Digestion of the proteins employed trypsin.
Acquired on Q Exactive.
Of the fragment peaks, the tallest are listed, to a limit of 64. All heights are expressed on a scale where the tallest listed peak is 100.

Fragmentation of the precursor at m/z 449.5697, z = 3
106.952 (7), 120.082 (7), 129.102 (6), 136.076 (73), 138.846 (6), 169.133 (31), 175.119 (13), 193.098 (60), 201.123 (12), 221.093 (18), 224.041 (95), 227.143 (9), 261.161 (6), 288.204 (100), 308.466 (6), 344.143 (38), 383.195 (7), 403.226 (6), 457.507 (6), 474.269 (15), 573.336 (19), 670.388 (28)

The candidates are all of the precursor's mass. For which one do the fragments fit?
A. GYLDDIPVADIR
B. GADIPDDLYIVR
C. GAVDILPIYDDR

GYLDDIPVADIR, option A. How many b and y ions match? 7 for A, 1 for B and 1 for C.

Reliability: 0.99
Assigned peaks: 288.204 is y(2), 136.076 is imm(Y), 193.098 is a(2), 344.143 is internal LDD, 670.388 is y(6), 573.336 is y(5), 221.093 is b(2), 474.269 is y(4), 175.119 is y(1), 383.195 is internal PVAD, 403.226 is y(3)